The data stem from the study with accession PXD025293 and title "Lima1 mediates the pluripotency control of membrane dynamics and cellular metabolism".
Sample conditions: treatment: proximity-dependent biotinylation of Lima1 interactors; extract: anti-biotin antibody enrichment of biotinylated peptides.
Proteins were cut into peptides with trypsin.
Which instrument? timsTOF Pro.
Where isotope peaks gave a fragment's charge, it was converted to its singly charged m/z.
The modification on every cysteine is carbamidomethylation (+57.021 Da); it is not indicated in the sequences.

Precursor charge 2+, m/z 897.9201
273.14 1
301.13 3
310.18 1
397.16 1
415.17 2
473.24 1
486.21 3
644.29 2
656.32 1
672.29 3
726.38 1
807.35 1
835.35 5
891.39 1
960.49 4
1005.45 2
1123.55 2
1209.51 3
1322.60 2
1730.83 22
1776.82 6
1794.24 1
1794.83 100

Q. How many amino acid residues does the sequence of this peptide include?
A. 14 residues long.

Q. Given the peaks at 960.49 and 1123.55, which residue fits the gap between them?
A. The two peaks differ by 163.06; this matches tyrosine (Y), residue mass 163.06.

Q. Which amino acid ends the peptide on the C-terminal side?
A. That is lysine (K).

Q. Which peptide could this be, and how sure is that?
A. HYNAWYGLGM[Oxidation]IYYK - very strong

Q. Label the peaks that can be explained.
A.
| m/z | ion |
|---|---|
| 273.14 | a2 |
| 301.13 | b2 |
| 310.18 | y2 |
| 397.16 | b3-H2O |
| 415.17 | b3 |
| 473.24 | y3 |
| 486.21 | b4 |
| 644.29 | a5 |
| 672.29 | b5 |
| 726.38 | y6-CH4SO |
| 807.35 | a6 |
| 835.35 | b6 |
| 960.49 | y8 |
| 1005.45 | b8 |
| 1123.55 | y9 |
| 1209.51 | b10 |
| 1322.60 | b11 |
| 1794.83 | p |

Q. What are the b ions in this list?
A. b2, b3, b4, b5, b6, b8, b10 and b11.

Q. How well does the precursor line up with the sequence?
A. The calculated m/z equals 897.9191; accordingly, the error equals +1.2 ppm.

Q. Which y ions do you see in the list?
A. y2, y3, y8 and y9.